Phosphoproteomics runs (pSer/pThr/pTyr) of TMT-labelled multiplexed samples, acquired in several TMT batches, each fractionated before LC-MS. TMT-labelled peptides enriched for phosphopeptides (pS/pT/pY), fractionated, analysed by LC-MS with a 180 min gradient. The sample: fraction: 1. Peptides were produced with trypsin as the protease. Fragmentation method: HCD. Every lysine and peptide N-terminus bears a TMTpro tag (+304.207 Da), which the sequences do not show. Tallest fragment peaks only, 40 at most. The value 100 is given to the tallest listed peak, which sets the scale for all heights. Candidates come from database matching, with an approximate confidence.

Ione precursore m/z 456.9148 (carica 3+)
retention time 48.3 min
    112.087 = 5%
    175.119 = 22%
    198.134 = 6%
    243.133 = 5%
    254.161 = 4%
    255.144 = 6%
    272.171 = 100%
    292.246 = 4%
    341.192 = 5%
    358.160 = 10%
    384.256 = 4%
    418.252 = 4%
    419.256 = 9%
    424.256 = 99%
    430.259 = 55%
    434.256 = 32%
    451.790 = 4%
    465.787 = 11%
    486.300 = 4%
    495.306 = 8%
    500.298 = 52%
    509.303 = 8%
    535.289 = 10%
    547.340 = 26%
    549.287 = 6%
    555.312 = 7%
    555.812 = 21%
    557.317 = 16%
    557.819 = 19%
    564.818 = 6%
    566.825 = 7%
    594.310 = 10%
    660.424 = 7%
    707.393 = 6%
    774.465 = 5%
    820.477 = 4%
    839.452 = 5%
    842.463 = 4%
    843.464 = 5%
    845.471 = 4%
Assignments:
112.087: immonium R-NH3
175.119: y1
254.161: y2-H2O
255.144: y2-NH3
272.171: y2
341.192: y3-H3PO4
419.256: y7-H3PO4²⁺
424.256: parent-H3PO4³⁺
434.256: b1
465.787: b5²⁺
500.298: b6-H3PO4²⁺
547.340: b2
549.287: b6²⁺
660.424: b3
774.465: b4
Best match: EILNRS(ph)PR
Posterior probability: 99%
Modifications: phosphorylation on S6 | Formula: C49[13C]7H99N16[15N]2O19P | Explained intensity: 62% | Cleavages seen: 7 of 7 | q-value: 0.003 | Cleavage: one end was not made by the enzyme